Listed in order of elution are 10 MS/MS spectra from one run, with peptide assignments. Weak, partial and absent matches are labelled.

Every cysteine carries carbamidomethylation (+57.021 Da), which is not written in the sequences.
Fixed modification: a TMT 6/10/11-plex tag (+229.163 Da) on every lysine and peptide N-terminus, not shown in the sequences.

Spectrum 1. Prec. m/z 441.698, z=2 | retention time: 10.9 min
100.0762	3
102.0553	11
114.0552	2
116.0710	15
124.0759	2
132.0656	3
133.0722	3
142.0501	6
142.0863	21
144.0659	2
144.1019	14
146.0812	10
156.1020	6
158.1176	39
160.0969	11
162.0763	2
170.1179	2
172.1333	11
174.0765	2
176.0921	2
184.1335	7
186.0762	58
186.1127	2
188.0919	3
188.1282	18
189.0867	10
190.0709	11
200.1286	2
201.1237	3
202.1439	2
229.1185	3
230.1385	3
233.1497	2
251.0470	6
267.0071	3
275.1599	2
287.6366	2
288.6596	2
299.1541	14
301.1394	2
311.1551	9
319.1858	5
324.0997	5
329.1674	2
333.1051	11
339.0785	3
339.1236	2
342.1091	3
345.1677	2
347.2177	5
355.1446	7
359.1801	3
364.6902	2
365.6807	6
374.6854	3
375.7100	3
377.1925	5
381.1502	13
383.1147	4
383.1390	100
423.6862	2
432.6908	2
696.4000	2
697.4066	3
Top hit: no peptide assigned
Neutral mass: 881.381 Da

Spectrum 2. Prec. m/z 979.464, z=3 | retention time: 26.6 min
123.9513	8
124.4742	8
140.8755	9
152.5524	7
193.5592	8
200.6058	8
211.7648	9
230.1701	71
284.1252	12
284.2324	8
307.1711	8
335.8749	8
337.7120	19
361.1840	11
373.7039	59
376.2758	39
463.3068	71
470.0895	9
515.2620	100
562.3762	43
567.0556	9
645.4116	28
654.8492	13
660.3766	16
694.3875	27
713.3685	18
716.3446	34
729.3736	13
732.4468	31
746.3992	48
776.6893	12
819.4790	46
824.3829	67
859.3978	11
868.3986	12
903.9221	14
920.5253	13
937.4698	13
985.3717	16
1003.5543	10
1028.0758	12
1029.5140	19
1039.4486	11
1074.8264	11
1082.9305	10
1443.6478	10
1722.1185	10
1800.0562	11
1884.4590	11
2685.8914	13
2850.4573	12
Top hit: TSGRDPADVSSETDSAM(ox)TSSM(ox)VSK [0.90]
Modifications: oxidation on M17 and oxidation on M21
Matched intensity: 64%
Protein match: Beclin 1-associated autophagy-related key regulator (Atg14, Q8CDJ3)
Neutral mass: 2935.370 Da
Order taken from the database: T1-D5, P6-D8, V9-E12, T13-D14, S15-M21
Peak assignments: 230.1701 (cleaved tag) | 284.1252 (int. DPA) | 373.7039 (b5++) | 376.2758 (y1) | 463.3068 (y2) | 515.2620 (b8++) | 562.3762 (y3) | 645.4116 (y4-CH4SO) | 716.3446 (b12++) | 729.3736 (b5-NH3) | 732.4468 (y5-CH4SO) | 746.3992 (b5) | 819.4790 (y6-CH4SO) | 824.3829 (b14++) | 859.3978 (b15-NH3++) | 920.5253 (y7-CH4SO) | 1029.5140 (b8)

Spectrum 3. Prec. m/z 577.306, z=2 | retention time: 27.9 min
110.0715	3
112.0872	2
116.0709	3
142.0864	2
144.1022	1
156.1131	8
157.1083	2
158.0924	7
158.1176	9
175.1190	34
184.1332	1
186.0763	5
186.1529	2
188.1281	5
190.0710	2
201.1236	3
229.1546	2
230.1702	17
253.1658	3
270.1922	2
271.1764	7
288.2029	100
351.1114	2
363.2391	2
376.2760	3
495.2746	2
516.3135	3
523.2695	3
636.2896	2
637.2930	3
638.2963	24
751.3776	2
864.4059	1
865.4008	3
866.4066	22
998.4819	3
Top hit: no reliable match
Neutral mass: 1152.597 Da

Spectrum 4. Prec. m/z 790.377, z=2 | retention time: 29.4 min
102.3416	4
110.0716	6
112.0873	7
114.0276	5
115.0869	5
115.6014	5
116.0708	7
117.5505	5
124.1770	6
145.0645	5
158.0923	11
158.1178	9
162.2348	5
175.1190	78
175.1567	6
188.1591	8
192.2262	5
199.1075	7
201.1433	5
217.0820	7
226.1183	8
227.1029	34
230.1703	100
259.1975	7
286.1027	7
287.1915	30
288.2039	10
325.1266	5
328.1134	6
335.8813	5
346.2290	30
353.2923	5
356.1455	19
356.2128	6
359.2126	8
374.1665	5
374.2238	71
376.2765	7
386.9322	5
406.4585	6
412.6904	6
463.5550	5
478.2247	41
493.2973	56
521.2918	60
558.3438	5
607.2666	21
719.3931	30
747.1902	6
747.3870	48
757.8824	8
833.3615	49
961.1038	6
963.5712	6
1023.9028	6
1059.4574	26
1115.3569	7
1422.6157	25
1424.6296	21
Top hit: GSFPEPEESSER [0.99]
Modifications: only the fixed ones
Matched intensity: 74%
Protein match: Latent-transforming growth factor beta-binding protein 4 (Ltbp4, Q8K4G1)
Neutral mass: 1578.739 Da
Order taken from the database: P4-E5, P6-E7, S9-E11
Peak assignments: 112.0873 (immonium R-NH3) | 158.0923 (y1-NH3) | 175.1190 (y1) | 199.1075 (int. PE-CO) | 217.0820 (int. ES) | 227.1029 (int. PE) | 230.1703 (cleaved tag) | 259.1975 (a1) | 287.1915 (b1) | 346.2290 (a2) | 356.1455 (int. EPE) | 356.2128 (b2-H2O) | 374.1665 (y3-NH3) | 374.2238 (b2) | 478.2247 (y4) | 493.2973 (a3) | 521.2918 (b3) | 607.2666 (y5) | 719.3931 (a5) | 747.3870 (b5) | 833.3615 (y7) | 1059.4574 (y9)

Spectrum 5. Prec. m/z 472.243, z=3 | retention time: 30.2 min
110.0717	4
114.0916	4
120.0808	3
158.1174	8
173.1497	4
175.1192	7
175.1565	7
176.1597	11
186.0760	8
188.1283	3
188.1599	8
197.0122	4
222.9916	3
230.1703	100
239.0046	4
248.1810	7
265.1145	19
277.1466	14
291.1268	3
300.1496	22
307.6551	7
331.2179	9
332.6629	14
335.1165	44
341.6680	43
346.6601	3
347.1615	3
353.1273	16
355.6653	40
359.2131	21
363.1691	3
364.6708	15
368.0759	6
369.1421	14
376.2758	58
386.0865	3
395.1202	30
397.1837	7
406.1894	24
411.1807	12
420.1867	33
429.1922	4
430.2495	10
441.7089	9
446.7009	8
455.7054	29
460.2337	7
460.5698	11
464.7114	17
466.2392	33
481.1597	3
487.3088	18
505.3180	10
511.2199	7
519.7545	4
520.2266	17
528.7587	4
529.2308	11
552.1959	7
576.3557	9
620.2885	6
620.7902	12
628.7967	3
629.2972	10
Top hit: no peptide assigned
Neutral mass: 1413.707 Da

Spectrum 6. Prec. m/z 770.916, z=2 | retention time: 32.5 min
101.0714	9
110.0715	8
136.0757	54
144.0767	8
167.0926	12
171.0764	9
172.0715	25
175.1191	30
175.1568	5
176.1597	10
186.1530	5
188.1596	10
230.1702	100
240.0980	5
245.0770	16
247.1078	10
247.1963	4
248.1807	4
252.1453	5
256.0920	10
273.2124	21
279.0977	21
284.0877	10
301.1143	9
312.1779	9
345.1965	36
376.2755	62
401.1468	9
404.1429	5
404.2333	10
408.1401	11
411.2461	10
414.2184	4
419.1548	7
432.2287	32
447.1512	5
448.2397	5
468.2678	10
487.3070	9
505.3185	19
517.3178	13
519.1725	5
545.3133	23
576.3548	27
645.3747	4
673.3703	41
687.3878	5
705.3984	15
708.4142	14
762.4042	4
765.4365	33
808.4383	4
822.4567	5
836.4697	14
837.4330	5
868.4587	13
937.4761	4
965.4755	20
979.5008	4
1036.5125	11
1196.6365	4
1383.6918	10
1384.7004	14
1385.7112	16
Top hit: DSLQYEAEK [0.99]
Modifications: only the fixed ones
Matched intensity: 55%
Protein match: Tumor necrosis factor receptor superfamily member 27 (Eda2r, Q8BX35)
Neutral mass: 1539.817 Da
Order taken from the database: none
Peak assignments: 101.0714 (immonium Q) | 136.0757 (immonium Y) | 230.1702 (cleaved tag) | 345.1965 (b1) | 376.2755 (y1) | 404.2333 (a2) | 414.2184 (b2-H2O) | 432.2287 (b2) | 487.3070 (y2-H2O) | 505.3185 (y2) | 517.3178 (a3) | 545.3133 (b3) | 576.3548 (y3) | 645.3747 (a4) | 673.3703 (b4) | 687.3878 (y4-H2O) | 705.3984 (y4) | 762.4042 (parent-NH3++) | 868.4587 (y5) | 937.4761 (a6) | 965.4755 (b6) | 979.5008 (y6-NH3) | 1036.5125 (b7) | 1196.6365 (y8)

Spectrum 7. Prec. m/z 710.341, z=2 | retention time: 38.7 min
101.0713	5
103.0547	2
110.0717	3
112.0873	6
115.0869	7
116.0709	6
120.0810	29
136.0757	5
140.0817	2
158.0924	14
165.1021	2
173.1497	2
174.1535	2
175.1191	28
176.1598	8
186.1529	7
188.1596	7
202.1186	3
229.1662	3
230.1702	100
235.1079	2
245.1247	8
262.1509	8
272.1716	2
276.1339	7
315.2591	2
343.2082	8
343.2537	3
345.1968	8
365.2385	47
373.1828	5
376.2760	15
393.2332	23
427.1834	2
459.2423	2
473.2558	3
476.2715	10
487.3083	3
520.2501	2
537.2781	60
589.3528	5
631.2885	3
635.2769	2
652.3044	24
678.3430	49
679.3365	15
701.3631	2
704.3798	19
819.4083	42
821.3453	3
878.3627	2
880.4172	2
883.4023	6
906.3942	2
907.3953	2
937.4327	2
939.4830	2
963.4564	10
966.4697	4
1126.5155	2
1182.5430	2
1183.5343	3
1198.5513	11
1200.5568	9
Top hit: YM(ox)LDDFQSR [0.99]
Modifications: oxidation on M2
Matched intensity: 75%
Protein match: Alpha-2,8-sialyltransferase 8E (St8sia5, P70126)
Neutral mass: 1418.667 Da
Order taken from the database: L3-D4, F6-Q7
Peak assignments: 101.0713 (immonium Q) | 112.0873 (immonium R-NH3) | 120.0810 (immonium F) | 136.0757 (immonium Y) | 158.0924 (y1-NH3) | 175.1191 (y1) | 230.1702 (cleaved tag) | 245.1247 (y2-NH3) | 262.1509 (y2) | 365.2385 (a1) | 373.1828 (y3-NH3) | 393.2332 (b1) | 476.2715 (b2-CH4SO) | 520.2501 (y4-NH3) | 537.2781 (y4) | 589.3528 (b3-CH4SO) | 635.2769 (y5-NH3) | 652.3044 (y5) | 678.3430 (parent-CH4SO++) | 704.3798 (b4-CH4SO) | 819.4083 (b5-CH4SO) | 880.4172 (y7) | 883.4023 (b5) | 963.4564 (y8-CH4SO)

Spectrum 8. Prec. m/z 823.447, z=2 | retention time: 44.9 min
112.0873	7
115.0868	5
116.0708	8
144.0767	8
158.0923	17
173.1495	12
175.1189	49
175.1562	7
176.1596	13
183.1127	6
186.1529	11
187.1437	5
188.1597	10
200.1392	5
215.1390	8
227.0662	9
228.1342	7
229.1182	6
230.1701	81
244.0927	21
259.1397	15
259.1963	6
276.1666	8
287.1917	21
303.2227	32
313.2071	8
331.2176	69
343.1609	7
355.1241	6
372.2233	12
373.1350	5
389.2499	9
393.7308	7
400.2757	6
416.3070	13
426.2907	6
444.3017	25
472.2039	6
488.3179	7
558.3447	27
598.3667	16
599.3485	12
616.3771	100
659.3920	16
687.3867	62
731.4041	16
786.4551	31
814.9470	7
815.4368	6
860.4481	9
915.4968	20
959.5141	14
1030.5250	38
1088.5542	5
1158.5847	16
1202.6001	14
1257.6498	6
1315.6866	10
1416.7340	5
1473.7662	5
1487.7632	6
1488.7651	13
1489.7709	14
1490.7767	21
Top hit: TDWHRYNLRR [0.35]
Neutral mass: 1644.879 Da
Peak assignments: 112.0873 (immonium R-NH3) | 158.0923 (y1-NH3) | 175.1189 (y1) | 230.1701 (cleaved tag) | 303.2227 (a1) | 313.2071 (y2-H2O) | 331.2176 (b1) | 426.2907 (y3-H2O) | 444.3017 (y3) | 558.3447 (y4) | 814.9470 (parent-NH3++) | 1088.5542 (b6) | 1202.6001 (b7) | 1315.6866 (b8)

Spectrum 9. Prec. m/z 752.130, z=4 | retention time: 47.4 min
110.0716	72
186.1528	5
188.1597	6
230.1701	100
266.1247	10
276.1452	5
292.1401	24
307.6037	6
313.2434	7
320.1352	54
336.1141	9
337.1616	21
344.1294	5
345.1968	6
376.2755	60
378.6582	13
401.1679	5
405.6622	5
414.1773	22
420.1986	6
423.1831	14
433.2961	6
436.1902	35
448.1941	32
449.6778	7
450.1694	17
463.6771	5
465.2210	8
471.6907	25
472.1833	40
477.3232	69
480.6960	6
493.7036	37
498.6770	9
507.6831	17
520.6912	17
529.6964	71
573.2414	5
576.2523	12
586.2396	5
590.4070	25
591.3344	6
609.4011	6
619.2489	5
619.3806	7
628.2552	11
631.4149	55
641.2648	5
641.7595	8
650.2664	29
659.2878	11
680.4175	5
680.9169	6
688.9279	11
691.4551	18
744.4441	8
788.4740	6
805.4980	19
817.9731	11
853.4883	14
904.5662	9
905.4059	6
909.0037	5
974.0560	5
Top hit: none found
Neutral mass: 3004.491 Da

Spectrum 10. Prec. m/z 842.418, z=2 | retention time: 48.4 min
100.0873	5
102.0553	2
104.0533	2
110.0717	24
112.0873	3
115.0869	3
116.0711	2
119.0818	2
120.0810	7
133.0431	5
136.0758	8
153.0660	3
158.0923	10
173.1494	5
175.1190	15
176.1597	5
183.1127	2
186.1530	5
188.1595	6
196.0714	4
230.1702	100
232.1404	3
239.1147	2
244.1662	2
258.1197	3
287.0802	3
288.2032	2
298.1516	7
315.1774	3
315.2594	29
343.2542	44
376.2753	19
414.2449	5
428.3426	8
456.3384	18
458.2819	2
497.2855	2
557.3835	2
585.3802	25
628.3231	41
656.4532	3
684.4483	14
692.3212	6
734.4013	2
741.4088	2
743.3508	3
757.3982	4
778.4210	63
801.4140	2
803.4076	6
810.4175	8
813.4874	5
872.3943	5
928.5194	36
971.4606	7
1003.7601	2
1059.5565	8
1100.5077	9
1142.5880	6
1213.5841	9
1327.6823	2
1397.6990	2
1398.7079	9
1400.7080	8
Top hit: LIEVEDMM(ox)VM(ox)GR [0.85]; alternatively LIEVEDM(ox)M(ox)VMGR [0.05]
The doubt is over which residue is modified.
Modifications: oxidation on M8 and oxidation on M10
Matched intensity: 53%
Protein match: Smoothelin-like protein 2 (Smtnl2, Q8CI12)
Neutral mass: 1682.821 Da
Order taken from the database: M8-M10
Peak assignments (first sequence): 102.0553 (immonium E) | 104.0533 (immonium M) | 112.0873 (immonium R-NH3) | 158.0923 (y1-NH3) | 175.1190 (y1) | 230.1702 (cleaved tag) | 232.1404 (y2) | 315.1774 (y3-CH4SO) | 315.2594 (a1) | 343.2542 (b1) | 414.2449 (y4-CH4SO) | 428.3426 (a2) | 456.3384 (b2) | 557.3835 (a3) | 585.3802 (b3) | 656.4532 (a4) | 684.4483 (b4) | 692.3212 (y6-CH4SO) | 810.4175 (parent-CH4SO++) | 813.4874 (b5) | 928.5194 (b6) | 1059.5565 (b7)

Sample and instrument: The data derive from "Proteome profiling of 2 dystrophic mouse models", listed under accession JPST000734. The sample was obtained from Mus musculus. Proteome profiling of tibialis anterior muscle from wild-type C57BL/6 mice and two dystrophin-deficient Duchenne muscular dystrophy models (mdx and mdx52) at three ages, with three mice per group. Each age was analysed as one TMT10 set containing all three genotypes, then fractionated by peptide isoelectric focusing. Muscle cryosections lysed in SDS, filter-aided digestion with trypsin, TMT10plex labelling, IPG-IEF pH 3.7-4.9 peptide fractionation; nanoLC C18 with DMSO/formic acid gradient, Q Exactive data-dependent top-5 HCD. The sample: strain: C57BL/6 background; material: tibialis anterior muscle; health: mixed: healthy and Duchenne muscular dystrophy models; time: 80 weeks of age; multiplexed genotypes: wild type, mdx, mdx52 (3 mice each); fraction: IEF fraction 26. The digest was prepared with trypsin. Peptides were fragmented with HCD and the spectra were recorded on Q Exactive.